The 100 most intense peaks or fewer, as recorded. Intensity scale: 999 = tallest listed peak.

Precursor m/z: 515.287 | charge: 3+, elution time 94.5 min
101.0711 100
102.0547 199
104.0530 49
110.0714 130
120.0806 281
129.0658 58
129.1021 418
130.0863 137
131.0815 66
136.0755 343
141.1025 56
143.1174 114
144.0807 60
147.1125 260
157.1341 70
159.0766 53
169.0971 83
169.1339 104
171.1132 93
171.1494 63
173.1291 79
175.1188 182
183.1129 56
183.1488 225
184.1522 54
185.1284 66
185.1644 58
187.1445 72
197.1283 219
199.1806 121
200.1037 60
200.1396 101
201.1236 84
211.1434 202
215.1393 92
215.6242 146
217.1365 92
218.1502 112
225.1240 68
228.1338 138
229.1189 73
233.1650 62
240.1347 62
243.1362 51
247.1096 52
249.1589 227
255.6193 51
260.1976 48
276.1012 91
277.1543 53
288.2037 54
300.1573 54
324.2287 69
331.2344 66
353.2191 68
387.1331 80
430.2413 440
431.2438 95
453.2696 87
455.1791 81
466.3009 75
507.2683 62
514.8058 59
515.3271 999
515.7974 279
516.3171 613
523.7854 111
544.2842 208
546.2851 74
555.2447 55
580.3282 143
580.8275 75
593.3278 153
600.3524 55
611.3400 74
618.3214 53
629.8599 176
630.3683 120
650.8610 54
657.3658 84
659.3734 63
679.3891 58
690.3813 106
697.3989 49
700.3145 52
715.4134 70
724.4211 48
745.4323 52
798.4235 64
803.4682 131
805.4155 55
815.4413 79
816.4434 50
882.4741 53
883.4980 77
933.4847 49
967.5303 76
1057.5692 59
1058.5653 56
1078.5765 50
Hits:
1) YLPIIESALNPSAR | very high
Modifications: none; Elemental formula: C70H114N18O21; Share of listed intensity explained: 22%; Bond coverage: 7 of 13; Observed mass: 1542.839 Da
Peak assignments: 102.05 (imm E) | 136.08 (imm Y) | 175.12 (y1) | 215.62 (y4 2+) | 249.16 (a2) | 277.15 (b2) | 324.23 (int(LPI)) | 430.24 (y4) | 431.24 (y4 iso1) | 453.27 (int(PIIE)) | 544.28 (y5) | 611.34 (int(PIIESA)) | 657.37 (y6) | 798.42 (y8-NH3) | 815.44 (y8) | 816.44 (y8 iso1) | 1057.57 (y10) | 1058.57 (y10 iso1)

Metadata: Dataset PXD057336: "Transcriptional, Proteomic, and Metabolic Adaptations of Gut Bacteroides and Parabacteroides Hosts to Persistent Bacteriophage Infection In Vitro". Enzyme used for proteolysis: trypsin. Spectra were acquired by HCD fragmentation; the instrument was Orbitrap Exploris 480.